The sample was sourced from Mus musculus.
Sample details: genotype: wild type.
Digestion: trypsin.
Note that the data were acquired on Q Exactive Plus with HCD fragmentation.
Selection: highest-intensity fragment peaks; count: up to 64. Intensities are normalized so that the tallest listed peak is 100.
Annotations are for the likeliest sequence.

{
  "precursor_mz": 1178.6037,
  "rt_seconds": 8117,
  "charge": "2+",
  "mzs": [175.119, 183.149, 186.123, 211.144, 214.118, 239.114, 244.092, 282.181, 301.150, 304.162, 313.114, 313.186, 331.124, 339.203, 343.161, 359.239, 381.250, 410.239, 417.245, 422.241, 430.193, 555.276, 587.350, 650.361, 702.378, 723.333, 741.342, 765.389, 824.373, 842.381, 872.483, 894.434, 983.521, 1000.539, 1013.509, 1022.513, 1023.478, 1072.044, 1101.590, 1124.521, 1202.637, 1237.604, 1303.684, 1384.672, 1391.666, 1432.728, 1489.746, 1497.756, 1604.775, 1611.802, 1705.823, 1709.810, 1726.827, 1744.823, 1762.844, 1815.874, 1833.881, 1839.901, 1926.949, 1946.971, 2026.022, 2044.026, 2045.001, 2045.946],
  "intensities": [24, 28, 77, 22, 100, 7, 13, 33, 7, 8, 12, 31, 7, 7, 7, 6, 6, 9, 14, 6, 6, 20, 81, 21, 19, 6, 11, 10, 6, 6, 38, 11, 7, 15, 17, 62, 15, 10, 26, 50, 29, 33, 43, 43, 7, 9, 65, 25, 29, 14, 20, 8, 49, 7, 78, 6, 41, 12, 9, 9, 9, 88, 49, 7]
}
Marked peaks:
ion	m/z
b2	214.118
y20	2044.026
y5	587.350
y17	1762.844
a2	186.123
y14	1489.746
y20 2+	1022.513
y12	1303.684
y18	1833.881
y8	872.483
b13-H2O	1237.604
internal-PLA	282.181
b3	313.186
y15	1604.775
y11	1202.637
internal-PL-CO	183.149
y10	1101.590
y1	175.119
internal-PL	211.144
internal-PLAGTD	555.276
y16	1705.823
y6	702.378
y20-H2O 2+	1013.509
y9	1000.539
y3	417.245
y21 2+	1072.044
b4	410.239
y20-H2O	2026.022
y13	1432.728
y19	1946.971
y2	304.162
internal-PLAG	339.203
internal-GLDG	343.161
y17-H2O	1744.823
internal-GTDG	331.124
y9-NH3	983.521
internal-VPLA	381.250
y18-H2O	1815.874
Top hit: (+57.02)-GVVPLAGTDGETTTQGLDGLLER
Est. probability: 0.65
Measured neutral mass: 2355.193 Da